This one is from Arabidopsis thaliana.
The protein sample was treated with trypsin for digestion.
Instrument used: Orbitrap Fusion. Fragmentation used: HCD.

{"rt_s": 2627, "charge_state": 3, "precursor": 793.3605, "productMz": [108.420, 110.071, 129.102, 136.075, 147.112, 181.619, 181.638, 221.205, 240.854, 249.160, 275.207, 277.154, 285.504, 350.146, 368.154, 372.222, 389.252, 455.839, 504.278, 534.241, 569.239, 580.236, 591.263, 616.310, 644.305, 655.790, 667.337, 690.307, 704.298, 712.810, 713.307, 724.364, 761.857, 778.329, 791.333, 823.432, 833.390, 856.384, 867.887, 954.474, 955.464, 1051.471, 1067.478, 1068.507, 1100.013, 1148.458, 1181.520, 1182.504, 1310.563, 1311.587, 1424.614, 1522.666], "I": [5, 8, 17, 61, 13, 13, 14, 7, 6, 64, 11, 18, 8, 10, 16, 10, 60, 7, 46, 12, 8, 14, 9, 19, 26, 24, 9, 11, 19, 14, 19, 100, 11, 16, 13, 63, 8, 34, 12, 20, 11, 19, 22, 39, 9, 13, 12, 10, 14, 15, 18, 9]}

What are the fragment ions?
147.112 → y1
275.207 → y2
389.252 → y3
504.278 → y4
667.337 → y5
724.364 → y6
823.432 → y7
954.474 → y8
1068.507 → y9
1311.587 → y11
761.857 → y13++
867.887 → y15++
1051.471 → y18++
277.154 → b2
644.305 → b5
856.384 → b7
1067.478 → b9
534.241 → b9++
1181.520 → b10
591.263 → b10++
1310.563 → b11
655.790 → b11++
1424.614 → b12
712.810 → b12++
778.329 → b13++
129.102 → y1-H2O
372.222 → y3-NH3
704.298 → b12-NH3++
249.160 → a2
616.310 → a5
350.146 → HPD internal
368.154 → TEH internal
110.071 → H immonium
136.075 → Y immonium
713.307 → b12++ 13C

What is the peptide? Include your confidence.
YLTEHPDPNNENMVGYN(+0.98)NKK, probable

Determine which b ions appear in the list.
b2, b5, b7, b9, b10, b11, b12 and b13.